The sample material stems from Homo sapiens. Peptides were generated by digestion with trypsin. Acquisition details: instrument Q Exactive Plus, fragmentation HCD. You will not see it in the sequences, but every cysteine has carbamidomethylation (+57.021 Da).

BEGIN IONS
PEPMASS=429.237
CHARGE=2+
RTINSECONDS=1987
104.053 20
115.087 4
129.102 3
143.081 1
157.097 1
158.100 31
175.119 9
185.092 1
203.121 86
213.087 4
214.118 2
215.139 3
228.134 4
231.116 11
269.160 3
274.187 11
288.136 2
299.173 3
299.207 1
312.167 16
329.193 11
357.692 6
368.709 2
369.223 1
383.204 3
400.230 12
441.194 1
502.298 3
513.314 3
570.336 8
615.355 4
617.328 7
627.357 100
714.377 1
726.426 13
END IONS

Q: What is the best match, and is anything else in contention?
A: MVGGLAPGR
Reliability: 99%

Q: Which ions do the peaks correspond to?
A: immonium M = 104.053, int(VG-CO) = 129.102, int(VG) = 157.097, y1 = 175.119, a2 = 203.121, int(VGG) = 214.118, int(GGL) = 228.134, b2 = 231.116, b3 = 288.136, int(GGLA) = 299.173, y3-NH3 = 312.167, y3 = 329.193, y4-NH3 = 383.204, y4 = 400.230, y5 = 513.314, y6 = 570.336, y7 = 627.357, y8 = 726.426